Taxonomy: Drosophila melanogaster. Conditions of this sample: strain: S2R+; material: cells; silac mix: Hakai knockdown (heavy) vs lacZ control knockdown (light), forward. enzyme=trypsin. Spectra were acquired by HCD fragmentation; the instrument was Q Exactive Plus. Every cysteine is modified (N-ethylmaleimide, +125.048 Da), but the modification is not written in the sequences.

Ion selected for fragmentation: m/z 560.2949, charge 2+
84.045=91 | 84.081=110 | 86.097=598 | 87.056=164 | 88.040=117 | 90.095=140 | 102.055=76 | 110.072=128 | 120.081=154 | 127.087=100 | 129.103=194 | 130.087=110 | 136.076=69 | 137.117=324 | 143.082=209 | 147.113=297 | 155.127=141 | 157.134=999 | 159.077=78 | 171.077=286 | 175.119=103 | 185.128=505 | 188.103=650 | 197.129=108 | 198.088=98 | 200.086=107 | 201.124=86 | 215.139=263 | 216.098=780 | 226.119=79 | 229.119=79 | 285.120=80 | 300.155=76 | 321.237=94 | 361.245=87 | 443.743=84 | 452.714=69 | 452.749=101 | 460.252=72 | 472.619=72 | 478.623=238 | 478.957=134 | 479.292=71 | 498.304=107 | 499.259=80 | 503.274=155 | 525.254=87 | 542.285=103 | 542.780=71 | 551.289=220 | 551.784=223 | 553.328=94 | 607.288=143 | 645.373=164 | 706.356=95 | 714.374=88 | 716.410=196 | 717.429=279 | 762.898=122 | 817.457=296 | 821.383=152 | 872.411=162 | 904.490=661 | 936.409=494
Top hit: NTSTAFHTIK - very strong, 99%
Mods: none
Calculated monoisotopic mass: 1118.5720 Da
Error: +2.9 ppm
Protein: Ell-associated factor Eaf (Eaf, Q7JRJ1)
Residues: 33-42
Protein's organism: Drosophila melanogaster
Observed mass: 1118.575 Da
Assignments:
84.045=91 (n/a) | 84.081=110 (Imm-K-NH3) | 86.097=598 (Imm-L/I) | 87.056=164 (a(1)) | 88.040=117 (n/a) | 90.095=140 (n/a) | 102.055=76 (n/a) | 110.072=128 (Imm-H) | 120.081=154 (Imm-F) | 127.087=100 (n/a) | 129.103=194 (y(1)-H2O) | 130.087=110 (y(1)-NH3) | 136.076=69 (n/a) | 137.117=324 (n/a) | 143.082=209 (n/a) | 147.113=297 (y(1)) | 155.127=141 (n/a) | 157.134=999 (n/a) | 159.077=78 (n/a) | 171.077=286 (n/a) | 175.119=103 (n/a) | 185.128=505 (n/a) | 188.103=650 (a(2)) | 197.129=108 (int TI-H2O) | 198.088=98 (b(2)-H2O) | 200.086=107 (n/a) | 201.124=86 (n/a) | 215.139=263 (int TI) | 216.098=780 (b(2)) | 226.119=79 (n/a) | 229.119=79 (n/a) | 285.120=80 (b(3)-H2O) | 300.155=76 (n/a) | 321.237=94 (n/a) | 361.245=87 (y(3)) | 443.743=84 (y(8)-H2O(2+)) | 452.714=69 (n/a) | 452.749=101 (y(8)(2+)) | 460.252=72 (n/a) | 472.619=72 (n/a) | 478.623=238 (n/a) | 478.957=134 (n/a) | 479.292=71 (n/a) | 498.304=107 (y(4)) | 499.259=80 (n/a) | 503.274=155 (y(9)(2+)) | 525.254=87 (n/a) | 542.285=103 (n/a) | 542.780=71 (n/a) | 551.289=220 (p-H2O(2+)) | 551.784=223 (p-NH3(2+)) | 553.328=94 (n/a) | 607.288=143 (n/a) | 645.373=164 (y(5)) | 706.356=95 (n/a) | 714.374=88 (n/a) | 716.410=196 (y(6)) | 717.429=279 (n/a) | 762.898=122 (n/a) | 817.457=296 (y(7)) | 821.383=152 (n/a) | 872.411=162 (n/a) | 904.490=661 (y(8)) | 936.409=494 (n/a)